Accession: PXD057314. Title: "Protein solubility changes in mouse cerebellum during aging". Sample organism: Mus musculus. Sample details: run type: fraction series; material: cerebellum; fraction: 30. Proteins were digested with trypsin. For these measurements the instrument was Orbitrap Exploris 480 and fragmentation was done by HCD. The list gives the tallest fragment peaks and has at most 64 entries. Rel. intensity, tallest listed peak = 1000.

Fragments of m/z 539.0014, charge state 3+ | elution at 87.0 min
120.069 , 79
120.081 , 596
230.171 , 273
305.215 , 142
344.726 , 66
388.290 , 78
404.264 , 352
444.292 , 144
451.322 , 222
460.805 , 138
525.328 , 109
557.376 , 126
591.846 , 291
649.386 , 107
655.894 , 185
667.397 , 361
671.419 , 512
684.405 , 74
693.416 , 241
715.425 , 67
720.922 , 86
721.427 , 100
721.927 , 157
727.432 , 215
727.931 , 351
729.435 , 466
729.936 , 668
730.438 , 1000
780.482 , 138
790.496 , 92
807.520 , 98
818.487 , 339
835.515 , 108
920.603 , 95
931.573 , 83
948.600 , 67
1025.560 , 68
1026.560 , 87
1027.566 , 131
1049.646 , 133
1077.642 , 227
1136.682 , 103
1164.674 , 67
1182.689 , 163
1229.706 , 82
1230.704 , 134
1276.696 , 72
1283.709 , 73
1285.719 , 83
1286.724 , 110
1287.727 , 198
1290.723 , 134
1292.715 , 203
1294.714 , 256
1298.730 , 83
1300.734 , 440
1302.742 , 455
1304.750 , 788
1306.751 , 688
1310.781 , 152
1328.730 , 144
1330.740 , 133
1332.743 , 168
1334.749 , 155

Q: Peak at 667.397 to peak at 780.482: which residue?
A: Difference 113.085, in line with leucine or isoleucine (L/I) (residue mass 113.084).

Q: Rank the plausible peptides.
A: [+304.2071]-RLNFLESK[+304.2071], probability 0.99

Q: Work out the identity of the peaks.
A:
m/z 120.081: F immonium
m/z 305.215: tag ion
m/z 344.726: b3++
m/z 451.322: y1
m/z 557.376: b2-NH3
m/z 649.386: y3-H2O
m/z 667.397: y3
m/z 671.419: b3-NH3
m/z 780.482: y4
m/z 807.520: a4
m/z 818.487: b4-NH3
m/z 835.515: b4
m/z 920.603: a5
m/z 931.573: b5-NH3
m/z 948.600: b5
m/z 1049.646: a6
m/z 1077.642: b6
m/z 1136.682: a7
m/z 1164.674: b7

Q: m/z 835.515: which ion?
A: m/z 835.515 is due to b4, that is, the first 4 residues (RLNF), charge 1+.

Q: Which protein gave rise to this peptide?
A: AMP deaminase 3 (Ampd3, O08739), residues 276 to 283.

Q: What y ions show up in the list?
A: y1, y3 and y4.